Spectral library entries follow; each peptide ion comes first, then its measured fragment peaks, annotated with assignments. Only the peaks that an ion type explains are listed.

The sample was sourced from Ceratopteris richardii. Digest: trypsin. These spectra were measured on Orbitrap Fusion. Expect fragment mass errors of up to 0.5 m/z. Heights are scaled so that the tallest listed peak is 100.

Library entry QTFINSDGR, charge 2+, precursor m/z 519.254
230.1 Th, 1 <b(2)>
232.1 Th, 2 <y(2)>
347.1 Th, 2 <y(3)>
404.8 Th, 3 <y(7)^2>
434.2 Th, 6 <y(4)>
435.3 Th, 1 <y(4) iso1>
473.2 Th, 7 <b(4)-NH3>
474.2 Th, 2 <b(4)-NH3 iso1>
510.5 Th, 100 <parent-H2O^2>
548.2 Th, 16 <y(5)>
549.3 Th, 3 <y(5) iso1>
587.2 Th, 2 <b(5)-NH3>
661.3 Th, 4 <y(6)>
662.3 Th, 1 <y(6) iso1>
788.4 Th, 1 <b(7)-H2O>
806.4 Th, 1 <b(7)>
808.3 Th, 5 <y(7)>
809.4 Th, 2 <y(7) iso1>
Confidence in the match: 99%

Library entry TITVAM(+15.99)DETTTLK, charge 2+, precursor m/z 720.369
298.3 Th, 6 <b(3)-H2O>
316.2 Th, 6 <b(3)>
397.2 Th, 10 <b(4)-H2O>
462.3 Th, 8 <y(4)>
468.3 Th, 4 <b(5)-H2O>
513.3 Th, 8 <y(9)^2>
563.1 Th, 10 <y(5) or y(10)^2>
613.3 Th, 100 <y(11)^2>
633.3 Th, 4 <b(6)>
692.5 Th, 9 <y(6)>
711.4 Th, 47 <parent-H2O^2>
807.3 Th, 18 <y(7)>
877.3 Th, 4 <b(8)>
954.3 Th, 20 <y(8)>
955.3 Th, 12 <y(8) iso1>
1025.4 Th, 74 <y(9)>
1026.5 Th, 32 <y(9) iso1>
1061.4 Th, 4 <b(10)-H2O>
1124.6 Th, 29 <y(10)>
1125.6 Th, 12 <y(10) iso1>
1225.6 Th, 43 <y(11)>
1226.5 Th, 15 <y(11) iso1>
Confidence in the match: 99%

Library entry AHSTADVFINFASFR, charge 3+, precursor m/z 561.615
322.3 Th, 12 <y(2)>
409.2 Th, 56 <y(3)>
410.1 Th, 10 <y(3) iso1>
415.3 Th, 29 <b(8)^2>
427.9 Th, 21 <y(7)^2>
471.9 Th, 100 <b(9)^2>
480.3 Th, 77 <y(4)>
481.4 Th, 21 <y(4) iso1>
501.5 Th, 27 <y(8)^2>
529.0 Th, 51 <b(10)^2>
602.4 Th, 79 <b(11)^2>
627.3 Th, 34 <y(5)>
638.0 Th, 59 <b(12)^2>
681.6 Th, 27 <b(13)^2>
682.3 Th, 30 <b(7)>
683.4 Th, 13 <b(7) iso1>
724.3 Th, 14 <y(6)-NH3>
741.4 Th, 76 <y(6)>
742.4 Th, 31 <y(6) iso1>
829.4 Th, 44 <b(8)>
830.5 Th, 30 <b(8) iso1>
854.4 Th, 14 <y(7)>
942.5 Th, 11 <b(9)>
Confidence in the match: 99%

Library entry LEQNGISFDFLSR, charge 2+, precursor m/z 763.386
375.3 Th, 8 <y(3)>
427.5 Th, 7 <y(7)-H2O^2>
522.3 Th, 11 <y(4)>
637.3 Th, 22 <y(5)>
642.4 Th, 24 <y(11)^2>
655.4 Th, 12 <b(6)>
754.6 Th, 77 <parent-H2O^2>
784.4 Th, 19 <y(6)>
871.5 Th, 100 <y(7)>
872.4 Th, 35 <y(7) iso1>
984.6 Th, 36 <y(8)>
985.5 Th, 17 <y(8) iso1>
1041.6 Th, 14 <y(9)>
1042.7 Th, 7 <y(9) iso1>
1155.7 Th, 16 <y(10)>
1156.7 Th, 9 <y(10) iso1>
1264.7 Th, 8 <b(11)>
Confidence in the match: 99%

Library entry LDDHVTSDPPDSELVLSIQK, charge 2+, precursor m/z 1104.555
552.2 Th, 10 <a(5)>
580.2 Th, 11 <b(5)>
865.4 Th, 11 <b(8)-H2O>
883.4 Th, 84 <b(8)>
884.4 Th, 26 <b(8) iso1>
990.8 Th, 27 <y(18)^2>
1016.8 Th, 13 <y(9)>
1192.4 Th, 10 <b(11)>
1325.8 Th, 100 <y(12)>
1326.7 Th, 88 <y(12) iso1>
1440.8 Th, 20 <y(13)>
1528.0 Th, 8 <y(14)>
1628.9 Th, 25 <y(15)>
1629.9 Th, 19 <y(15) iso1>
1733.9 Th, 10 <b(16)>
1934.0 Th, 10 <b(18)>
Confidence in the match: 99%